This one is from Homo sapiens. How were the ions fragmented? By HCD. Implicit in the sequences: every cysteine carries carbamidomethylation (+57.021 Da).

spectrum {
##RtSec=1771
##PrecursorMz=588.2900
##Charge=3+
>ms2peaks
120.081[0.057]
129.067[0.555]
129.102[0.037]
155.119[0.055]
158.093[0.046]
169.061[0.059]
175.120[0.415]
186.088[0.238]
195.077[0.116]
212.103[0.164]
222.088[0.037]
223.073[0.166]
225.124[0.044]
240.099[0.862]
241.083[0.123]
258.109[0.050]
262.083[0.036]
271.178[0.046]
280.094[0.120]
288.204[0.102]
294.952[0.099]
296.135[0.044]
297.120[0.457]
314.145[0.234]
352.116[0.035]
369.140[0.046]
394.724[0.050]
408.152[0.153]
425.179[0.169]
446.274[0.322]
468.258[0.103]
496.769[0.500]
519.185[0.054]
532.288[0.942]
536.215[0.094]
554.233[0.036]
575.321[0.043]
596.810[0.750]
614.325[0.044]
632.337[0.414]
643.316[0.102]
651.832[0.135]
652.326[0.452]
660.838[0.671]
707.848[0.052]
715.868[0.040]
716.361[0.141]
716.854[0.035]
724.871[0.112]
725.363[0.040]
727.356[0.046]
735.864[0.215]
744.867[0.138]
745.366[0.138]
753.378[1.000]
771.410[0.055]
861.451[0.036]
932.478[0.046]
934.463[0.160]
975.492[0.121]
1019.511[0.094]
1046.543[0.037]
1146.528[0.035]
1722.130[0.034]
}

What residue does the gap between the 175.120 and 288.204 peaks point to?
Delta = 113.084; match: leucine or isoleucine (L/I) (residue mass 113.084).

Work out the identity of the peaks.
y_1 +R = 175.12; y_2 +L = 288.20; y_4 +GT = 446.27; y_5 +E = 575.32; y_6 +G = 632.34; y_7^2 +R = 394.72; y_8^2 +F = 468.26; y_9^2 +G = 496.77; y_10^2 +A = 532.29; y_11^2 +E = 596.81; y_12^2 +Q = 660.84; y_13^2 +Q = 724.87; y_14^2 +G = 753.38; b_2 +EQ = 258.11; y_1-17 = 158.09; y_2-17 = 271.18; y_6-18 = 614.33; y_7-17 = 771.41; y_10-17 = 1046.54; y_12-18^2 = 651.83; y_12-17^2 = 652.33; y_13-18^2 = 715.87; y_13-17^2 = 716.36; y_14-17^2 = 744.87; b_2-18 = 240.10; b_2-17 = 241.08; b_3-18 = 297.12; b_4-18 = 425.18; int. AG = 129.07; int. QG = 186.09; int. QGQ = 314.15; Imm-F = 120.08; y_14-17^2 M+1 = 745.37

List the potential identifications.
EQGQQEAGFRGEGTLR, probability 99%

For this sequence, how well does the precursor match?
Calculation gives m/z 588.2871, hence an error of +5.0 ppm.

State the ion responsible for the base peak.
The identity of the m/z 753.378 peak is y_14^2: the last 14 residues (GQQEAGFRGEGTLR), charge 2+.

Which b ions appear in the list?
b2.

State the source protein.
Rho guanine nucleotide exchange factor 35 (ARHGEF35, A5YM69), residues 232 to 247 (not unique: other genes encoding it, 1).